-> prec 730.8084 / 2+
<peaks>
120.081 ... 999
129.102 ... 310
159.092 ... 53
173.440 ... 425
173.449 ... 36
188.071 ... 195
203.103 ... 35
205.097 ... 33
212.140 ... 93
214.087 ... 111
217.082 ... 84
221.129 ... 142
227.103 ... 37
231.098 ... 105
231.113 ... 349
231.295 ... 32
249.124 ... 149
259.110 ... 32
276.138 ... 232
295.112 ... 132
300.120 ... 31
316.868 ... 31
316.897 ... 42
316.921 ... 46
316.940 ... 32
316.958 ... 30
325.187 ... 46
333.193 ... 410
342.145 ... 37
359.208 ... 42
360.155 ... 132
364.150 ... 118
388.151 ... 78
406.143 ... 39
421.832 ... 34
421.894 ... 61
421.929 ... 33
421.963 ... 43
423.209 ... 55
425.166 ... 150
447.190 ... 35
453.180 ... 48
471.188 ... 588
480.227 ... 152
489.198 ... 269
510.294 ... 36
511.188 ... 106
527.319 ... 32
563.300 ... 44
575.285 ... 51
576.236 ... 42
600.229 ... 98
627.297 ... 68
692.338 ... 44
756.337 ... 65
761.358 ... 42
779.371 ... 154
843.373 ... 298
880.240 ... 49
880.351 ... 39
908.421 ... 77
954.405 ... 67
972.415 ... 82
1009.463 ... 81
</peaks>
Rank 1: [-17.0265]-QEFTESEFM[+15.9949]KW [secure, 99%]
Intensity explained: 69%; Bonds covered: 8 of 10; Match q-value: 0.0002; Protein's organism: Homo sapiens; Observed mass: 1459.602 Da
Ion assignments:
120.081  F immonium
471.188  b4-H2O
333.193  y2
231.113  int(FT-H2O)
843.373  y6
489.198  b4
276.138  int(M[+15.9949]K)
779.371  y6-CH4SO
480.227  y3
249.124  int(FT)
221.129  int(FT-CO)
360.155  a3
295.112  int(FM[+15.9949])
364.150  int(SEF)
511.188  int(SEFM[+15.9949])
231.098  int(TE)
600.229  b5-H2O
217.082  int(ES)
972.415  y7
1009.463  y8-CH4SO
388.151  b3
908.421  y7-CH4SO
627.297  y4
954.405  y7-H2O
756.337  y5
423.209  int(FM[+15.9949]K)
159.092  W immonium
692.338  y5-CH4SO
563.300  y4-CH4SO
203.103  int(TE-CO)
205.097  y1

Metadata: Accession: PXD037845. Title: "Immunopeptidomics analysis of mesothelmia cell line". Biological source: Homo sapiens. The experiment did not involve protease digestion of the sample. Source instrument: Orbitrap Fusion.